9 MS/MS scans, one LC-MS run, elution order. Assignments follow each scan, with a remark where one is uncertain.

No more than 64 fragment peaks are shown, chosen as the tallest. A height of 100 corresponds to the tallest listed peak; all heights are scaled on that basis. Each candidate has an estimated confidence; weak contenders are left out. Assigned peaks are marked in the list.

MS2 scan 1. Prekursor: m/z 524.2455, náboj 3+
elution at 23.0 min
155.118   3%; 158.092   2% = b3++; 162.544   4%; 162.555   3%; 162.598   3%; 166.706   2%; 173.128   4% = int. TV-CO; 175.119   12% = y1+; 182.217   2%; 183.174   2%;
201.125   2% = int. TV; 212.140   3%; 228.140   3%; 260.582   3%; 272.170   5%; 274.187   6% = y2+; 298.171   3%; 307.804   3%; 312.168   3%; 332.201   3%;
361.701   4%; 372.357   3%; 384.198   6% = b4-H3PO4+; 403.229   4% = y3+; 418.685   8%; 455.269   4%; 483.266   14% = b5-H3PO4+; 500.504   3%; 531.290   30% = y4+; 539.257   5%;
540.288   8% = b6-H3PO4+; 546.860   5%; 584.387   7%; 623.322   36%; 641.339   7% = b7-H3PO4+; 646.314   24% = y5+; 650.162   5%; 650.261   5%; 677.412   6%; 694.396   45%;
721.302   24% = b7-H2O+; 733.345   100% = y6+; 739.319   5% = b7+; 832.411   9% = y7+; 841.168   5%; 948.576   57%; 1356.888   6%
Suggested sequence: RTGS[+79.9663]VGTVSDQEVR (confidence 65%); or RT[+79.9663]GSVGTVSDQEVR (confidence 30%)
Same sequence; the site is what is uncertain.

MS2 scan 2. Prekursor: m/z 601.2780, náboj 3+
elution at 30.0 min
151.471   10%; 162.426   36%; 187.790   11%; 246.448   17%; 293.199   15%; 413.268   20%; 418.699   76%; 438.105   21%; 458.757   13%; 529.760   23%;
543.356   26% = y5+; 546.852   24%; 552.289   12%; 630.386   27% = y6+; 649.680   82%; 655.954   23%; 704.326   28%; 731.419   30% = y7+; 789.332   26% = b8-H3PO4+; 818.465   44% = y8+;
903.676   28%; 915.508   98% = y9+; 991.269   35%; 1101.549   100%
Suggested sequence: S[+79.9663]SSKDSTNPSTSPVSIK (confidence 25%); or SS[+79.9663]SKDSTNPSTSPVSIK (confidence 20%); or SSS[+79.9663]KDSTNPSTSPVSIK (confidence 20%); or SSSKDS[+79.9663]TNPSTSPVSIK (confidence 20%)
Same sequence; the site is what is uncertain.

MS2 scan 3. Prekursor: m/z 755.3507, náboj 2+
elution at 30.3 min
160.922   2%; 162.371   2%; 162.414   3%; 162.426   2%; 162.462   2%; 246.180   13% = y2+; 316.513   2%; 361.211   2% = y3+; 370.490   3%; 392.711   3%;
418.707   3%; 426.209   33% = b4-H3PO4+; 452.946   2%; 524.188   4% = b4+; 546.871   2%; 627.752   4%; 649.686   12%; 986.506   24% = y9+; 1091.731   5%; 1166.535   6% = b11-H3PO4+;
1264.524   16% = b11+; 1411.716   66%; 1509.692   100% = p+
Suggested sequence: GRET[+79.9663]PENVSVDVK (confidence 90%)
Mods: phosphorylation on T4 | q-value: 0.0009

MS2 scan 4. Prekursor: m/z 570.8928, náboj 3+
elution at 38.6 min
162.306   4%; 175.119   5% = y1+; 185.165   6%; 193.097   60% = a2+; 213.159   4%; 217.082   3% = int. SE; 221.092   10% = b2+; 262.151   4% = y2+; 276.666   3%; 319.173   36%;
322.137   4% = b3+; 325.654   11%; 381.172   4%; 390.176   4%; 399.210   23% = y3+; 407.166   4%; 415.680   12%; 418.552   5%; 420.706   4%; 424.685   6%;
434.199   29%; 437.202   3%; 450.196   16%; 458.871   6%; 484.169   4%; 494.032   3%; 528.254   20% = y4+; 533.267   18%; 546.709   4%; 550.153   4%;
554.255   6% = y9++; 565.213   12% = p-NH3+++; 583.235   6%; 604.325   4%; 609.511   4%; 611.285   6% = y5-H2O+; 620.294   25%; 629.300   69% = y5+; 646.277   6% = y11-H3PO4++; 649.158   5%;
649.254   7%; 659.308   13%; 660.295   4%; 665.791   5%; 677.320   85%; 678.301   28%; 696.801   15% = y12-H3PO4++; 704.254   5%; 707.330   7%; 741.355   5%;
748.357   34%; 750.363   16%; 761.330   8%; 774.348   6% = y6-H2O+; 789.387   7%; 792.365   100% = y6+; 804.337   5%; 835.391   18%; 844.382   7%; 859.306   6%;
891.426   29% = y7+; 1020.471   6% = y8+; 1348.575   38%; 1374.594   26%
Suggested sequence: GYTS[+79.9663]DSEVYTEHSR (confidence 98%)
Mods: phosphorylation on S4 | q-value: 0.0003

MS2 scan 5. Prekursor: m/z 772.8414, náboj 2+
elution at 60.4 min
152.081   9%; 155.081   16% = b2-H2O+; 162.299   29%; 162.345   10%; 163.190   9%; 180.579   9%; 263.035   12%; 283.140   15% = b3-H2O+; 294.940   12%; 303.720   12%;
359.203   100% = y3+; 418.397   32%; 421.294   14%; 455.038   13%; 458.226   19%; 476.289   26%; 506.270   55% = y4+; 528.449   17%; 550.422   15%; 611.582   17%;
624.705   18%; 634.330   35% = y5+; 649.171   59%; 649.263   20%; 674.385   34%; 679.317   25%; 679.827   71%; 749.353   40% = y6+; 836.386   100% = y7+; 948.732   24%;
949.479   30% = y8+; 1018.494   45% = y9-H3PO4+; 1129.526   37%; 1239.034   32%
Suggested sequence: ATQQS[+79.9663]LSDQFPSR (confidence 98%)
Mods: phosphorylation on S5

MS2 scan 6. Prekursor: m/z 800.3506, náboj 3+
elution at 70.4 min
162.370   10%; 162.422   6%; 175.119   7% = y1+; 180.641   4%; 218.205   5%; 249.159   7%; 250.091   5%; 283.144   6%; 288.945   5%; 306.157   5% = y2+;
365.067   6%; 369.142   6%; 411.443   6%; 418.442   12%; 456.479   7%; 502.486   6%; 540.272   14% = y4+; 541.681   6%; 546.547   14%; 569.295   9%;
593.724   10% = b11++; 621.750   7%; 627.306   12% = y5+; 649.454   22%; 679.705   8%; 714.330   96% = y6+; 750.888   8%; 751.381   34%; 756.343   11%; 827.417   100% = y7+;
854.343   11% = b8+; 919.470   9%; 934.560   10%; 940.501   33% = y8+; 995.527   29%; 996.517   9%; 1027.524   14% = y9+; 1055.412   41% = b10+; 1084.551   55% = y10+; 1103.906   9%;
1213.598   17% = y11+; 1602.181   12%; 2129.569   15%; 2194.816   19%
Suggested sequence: RS[+79.9663]SAGSLDSNMEGSIISSPHMR (confidence 35%); or RSS[+79.9663]AGSLDSNMEGSIISSPHMR (confidence 35%); or RSSAGS[+79.9663]LDSNMEGSIISSPHMR (confidence 30%)
Same sequence; the site is what is uncertain.

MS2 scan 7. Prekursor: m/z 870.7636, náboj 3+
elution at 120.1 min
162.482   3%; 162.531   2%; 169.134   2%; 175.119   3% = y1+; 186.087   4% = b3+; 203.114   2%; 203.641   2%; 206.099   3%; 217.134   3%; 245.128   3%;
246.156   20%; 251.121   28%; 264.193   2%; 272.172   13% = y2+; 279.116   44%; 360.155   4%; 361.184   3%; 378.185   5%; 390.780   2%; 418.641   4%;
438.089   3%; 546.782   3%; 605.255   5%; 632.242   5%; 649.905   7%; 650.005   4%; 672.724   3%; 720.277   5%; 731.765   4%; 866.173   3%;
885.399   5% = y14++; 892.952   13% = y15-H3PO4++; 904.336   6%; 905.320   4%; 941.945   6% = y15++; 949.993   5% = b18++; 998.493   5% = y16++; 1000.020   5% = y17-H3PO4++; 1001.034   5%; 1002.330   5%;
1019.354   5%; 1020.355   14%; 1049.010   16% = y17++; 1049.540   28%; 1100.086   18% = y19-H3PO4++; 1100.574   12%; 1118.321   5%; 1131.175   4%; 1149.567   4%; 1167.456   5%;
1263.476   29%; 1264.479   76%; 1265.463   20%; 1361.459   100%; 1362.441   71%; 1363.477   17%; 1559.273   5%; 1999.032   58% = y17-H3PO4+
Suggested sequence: GAGQTVTIIAQYRPEELALC[+57.0215]S[+79.9663]PR (confidence 90%)
Mods: carbamidomethylation on C20 and phosphorylation on S21 | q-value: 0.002

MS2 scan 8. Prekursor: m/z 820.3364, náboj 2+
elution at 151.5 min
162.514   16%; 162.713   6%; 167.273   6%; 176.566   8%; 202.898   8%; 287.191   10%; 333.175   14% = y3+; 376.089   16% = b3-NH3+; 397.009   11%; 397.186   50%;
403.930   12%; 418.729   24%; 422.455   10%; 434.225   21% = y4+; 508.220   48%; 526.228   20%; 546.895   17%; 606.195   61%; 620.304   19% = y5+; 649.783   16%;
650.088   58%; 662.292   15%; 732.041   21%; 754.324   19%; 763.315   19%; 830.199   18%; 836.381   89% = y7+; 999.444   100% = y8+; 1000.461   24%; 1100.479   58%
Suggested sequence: QPS[+79.9663]FTYSEWTDAK (confidence 98%)
Mods: phosphorylation on S3 | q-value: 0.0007

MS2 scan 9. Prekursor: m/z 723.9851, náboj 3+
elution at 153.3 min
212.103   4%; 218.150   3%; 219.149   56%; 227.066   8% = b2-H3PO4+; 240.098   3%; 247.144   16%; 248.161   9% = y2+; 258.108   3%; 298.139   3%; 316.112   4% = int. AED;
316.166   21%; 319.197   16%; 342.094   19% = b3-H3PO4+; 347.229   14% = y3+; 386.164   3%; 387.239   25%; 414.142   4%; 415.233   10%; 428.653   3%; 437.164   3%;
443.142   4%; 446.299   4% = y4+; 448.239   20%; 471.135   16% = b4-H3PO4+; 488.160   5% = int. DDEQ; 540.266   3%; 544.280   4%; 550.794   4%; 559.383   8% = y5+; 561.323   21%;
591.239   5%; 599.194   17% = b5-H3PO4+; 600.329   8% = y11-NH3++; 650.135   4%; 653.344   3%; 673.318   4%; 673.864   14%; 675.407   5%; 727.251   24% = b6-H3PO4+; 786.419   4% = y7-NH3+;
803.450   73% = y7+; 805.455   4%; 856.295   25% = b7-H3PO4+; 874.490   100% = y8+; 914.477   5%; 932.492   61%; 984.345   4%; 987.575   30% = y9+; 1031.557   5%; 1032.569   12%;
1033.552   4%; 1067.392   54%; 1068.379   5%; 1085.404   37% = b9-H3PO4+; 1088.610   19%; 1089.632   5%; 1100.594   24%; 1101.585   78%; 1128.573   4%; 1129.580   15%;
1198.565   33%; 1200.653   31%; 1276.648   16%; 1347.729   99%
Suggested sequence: [+42.0106]-S[+79.9663]DDEQQEQTIAEDLVVTK (confidence 99%)
Mods: acetylation on the N-terminus and phosphorylation on S1

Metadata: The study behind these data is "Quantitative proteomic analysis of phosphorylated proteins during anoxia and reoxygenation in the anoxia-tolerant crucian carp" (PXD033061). In terms of species, the sample is from Carassius carassius. The sample: material: brain; extract: phosphopeptides (TiO2 enrichment). Digestion protease: trypsin. Analysis was carried out on Q Exactive.